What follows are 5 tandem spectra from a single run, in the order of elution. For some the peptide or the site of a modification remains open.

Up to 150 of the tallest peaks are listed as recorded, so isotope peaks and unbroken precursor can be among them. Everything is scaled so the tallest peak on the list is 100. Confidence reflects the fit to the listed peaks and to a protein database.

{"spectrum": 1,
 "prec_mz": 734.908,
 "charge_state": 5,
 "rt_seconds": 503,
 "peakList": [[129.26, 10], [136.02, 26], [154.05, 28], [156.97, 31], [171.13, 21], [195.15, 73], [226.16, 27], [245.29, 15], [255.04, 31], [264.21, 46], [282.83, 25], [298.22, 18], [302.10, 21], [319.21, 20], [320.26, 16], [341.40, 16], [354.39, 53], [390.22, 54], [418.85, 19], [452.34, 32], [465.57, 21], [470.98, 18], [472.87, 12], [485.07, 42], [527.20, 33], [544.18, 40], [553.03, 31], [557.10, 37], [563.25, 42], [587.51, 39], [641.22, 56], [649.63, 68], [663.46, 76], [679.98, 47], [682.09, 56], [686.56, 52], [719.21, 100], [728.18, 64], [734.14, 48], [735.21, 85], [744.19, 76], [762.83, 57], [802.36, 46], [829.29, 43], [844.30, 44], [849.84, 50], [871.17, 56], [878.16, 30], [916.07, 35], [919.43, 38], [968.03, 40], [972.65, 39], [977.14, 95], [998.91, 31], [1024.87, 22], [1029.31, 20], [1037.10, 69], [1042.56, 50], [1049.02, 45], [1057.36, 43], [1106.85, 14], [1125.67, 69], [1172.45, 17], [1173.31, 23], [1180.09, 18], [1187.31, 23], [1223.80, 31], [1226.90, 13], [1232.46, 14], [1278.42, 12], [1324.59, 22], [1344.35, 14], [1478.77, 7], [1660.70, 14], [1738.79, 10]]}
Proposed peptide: HGSTSGQSSSSGQHDSSSGQSSSYGQHESASHHASGR [highly likely]
Calculated monoisotopic mass: 3669.5045 Da; Taxon: Homo sapiens
Interpreted peaks: {"136.02": "imm(Y)", "195.15": "b2", "302.10": "y3-NH3", "319.21": "y3", "390.22": "y4", "527.20": "y5 or b6", "663.46": "b14(2+)", "686.56": "y20(3+)", "829.29": "b9", "871.17": "y25(3+) or b19-H2O(2+)", "919.43": "y27(3+)", "1029.31": "y20(2+)", "1049.02": "y31(3+) or b32(3+)", "1173.31": "y23(2+)", "1738.79": "y35(2+)"}

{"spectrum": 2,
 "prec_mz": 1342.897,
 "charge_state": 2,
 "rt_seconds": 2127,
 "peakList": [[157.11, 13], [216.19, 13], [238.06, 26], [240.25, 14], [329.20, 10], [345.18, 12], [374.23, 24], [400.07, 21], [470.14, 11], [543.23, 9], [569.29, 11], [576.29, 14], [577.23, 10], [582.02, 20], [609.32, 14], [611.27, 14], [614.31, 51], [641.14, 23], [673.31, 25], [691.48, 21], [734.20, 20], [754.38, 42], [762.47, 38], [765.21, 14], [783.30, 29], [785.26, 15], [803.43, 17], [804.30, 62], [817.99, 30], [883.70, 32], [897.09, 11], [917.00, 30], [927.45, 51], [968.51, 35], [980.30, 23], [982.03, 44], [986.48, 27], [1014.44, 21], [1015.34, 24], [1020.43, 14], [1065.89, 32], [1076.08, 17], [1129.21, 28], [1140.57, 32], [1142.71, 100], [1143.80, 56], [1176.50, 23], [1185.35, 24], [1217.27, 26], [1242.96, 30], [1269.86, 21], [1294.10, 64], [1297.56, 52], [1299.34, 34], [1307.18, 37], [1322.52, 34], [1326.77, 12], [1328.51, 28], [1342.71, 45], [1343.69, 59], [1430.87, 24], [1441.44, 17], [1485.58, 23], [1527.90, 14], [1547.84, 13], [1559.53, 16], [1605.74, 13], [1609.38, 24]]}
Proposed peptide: no peptide assigned

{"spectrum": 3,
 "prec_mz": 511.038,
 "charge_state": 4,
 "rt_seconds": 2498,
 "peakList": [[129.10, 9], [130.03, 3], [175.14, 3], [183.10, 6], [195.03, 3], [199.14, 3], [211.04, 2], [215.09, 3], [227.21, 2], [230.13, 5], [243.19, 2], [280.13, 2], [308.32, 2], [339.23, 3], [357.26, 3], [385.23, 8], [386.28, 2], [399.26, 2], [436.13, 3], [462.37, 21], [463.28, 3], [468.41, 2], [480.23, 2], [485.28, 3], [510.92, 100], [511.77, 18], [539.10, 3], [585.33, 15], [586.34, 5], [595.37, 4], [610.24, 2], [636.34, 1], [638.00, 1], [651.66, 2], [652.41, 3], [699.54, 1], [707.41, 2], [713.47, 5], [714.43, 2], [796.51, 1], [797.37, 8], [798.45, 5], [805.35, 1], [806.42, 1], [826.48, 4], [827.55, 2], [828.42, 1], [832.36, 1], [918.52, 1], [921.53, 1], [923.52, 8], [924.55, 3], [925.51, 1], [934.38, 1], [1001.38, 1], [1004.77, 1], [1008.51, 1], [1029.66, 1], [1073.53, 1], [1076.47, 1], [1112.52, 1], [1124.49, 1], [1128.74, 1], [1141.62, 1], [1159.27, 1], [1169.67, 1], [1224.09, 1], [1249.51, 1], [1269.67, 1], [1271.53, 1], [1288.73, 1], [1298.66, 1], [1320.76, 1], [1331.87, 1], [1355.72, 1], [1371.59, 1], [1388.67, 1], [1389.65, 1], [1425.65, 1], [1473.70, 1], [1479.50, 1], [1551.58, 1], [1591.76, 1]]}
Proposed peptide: no peptide assigned

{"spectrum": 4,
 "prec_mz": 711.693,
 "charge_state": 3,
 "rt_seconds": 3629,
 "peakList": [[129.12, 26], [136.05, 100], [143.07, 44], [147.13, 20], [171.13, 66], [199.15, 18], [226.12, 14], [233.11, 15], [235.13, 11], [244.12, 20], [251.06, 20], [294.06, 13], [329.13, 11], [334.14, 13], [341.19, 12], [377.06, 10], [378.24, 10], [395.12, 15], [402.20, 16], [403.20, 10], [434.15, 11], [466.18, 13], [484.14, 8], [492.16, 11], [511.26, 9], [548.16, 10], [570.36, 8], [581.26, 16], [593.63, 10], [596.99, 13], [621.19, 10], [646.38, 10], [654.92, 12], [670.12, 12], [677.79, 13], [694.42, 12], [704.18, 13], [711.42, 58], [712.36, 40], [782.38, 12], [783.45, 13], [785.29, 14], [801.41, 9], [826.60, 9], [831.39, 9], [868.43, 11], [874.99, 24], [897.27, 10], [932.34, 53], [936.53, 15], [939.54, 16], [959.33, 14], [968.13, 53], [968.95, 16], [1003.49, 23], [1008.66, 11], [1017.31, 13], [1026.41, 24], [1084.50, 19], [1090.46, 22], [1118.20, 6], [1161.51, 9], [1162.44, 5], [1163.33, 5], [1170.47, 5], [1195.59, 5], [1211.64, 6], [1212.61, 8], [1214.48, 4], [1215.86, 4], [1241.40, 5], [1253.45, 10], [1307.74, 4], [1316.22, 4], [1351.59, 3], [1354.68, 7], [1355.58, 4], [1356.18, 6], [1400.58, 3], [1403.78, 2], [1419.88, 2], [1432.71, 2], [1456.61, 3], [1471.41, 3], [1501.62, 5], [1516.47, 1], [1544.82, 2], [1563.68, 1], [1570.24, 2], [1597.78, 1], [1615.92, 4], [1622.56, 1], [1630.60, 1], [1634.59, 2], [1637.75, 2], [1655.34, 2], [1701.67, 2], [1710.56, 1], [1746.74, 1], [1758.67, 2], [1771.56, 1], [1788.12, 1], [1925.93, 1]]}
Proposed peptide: VVADGEGRPDEQWIFISSK [highly likely]
Calculated monoisotopic mass: 2132.0538 Da
Interpreted peaks: {"129.12": "y1-H2O", "136.05": "b3(2+)", "147.13": "y1", "171.13": "a2", "199.15": "b2", "434.15": "y4", "581.26": "y5", "694.42": "y6", "782.38": "y13(2+)", "874.99": "y15(2+)", "932.34": "y16(2+)", "968.13": "y17(2+)", "1008.66": "y8", "1017.31": "y18(2+)", "1253.45": "b12"}

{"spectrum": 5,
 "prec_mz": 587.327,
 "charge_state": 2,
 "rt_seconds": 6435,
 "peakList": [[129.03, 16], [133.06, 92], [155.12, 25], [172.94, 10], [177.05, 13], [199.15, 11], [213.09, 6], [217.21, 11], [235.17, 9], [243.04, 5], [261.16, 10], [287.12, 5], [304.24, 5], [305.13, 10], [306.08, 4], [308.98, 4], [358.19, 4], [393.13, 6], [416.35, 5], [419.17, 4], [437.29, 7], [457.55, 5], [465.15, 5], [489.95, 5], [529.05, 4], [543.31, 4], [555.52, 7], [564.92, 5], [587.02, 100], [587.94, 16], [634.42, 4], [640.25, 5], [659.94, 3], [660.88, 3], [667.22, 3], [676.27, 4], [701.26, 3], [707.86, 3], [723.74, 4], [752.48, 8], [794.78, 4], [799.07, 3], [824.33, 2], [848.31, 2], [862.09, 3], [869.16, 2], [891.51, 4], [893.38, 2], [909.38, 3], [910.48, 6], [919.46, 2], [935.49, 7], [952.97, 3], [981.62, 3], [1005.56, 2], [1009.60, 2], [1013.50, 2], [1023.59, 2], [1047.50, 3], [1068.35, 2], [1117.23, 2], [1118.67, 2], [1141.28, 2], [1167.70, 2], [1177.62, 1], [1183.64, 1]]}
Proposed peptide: no reliable match

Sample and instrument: The sample derives from Xenopus laevis. The sample: material: egg extract; extract: biotinylated H3.3 N-terminal tail peptide pull-down, streptavidin beads. The peptides come from proteins digested with trypsin. MS/MS on Orbitrap Fusion, fragmentation by HCD. Fragment m/z values are accurate only to about 0.5.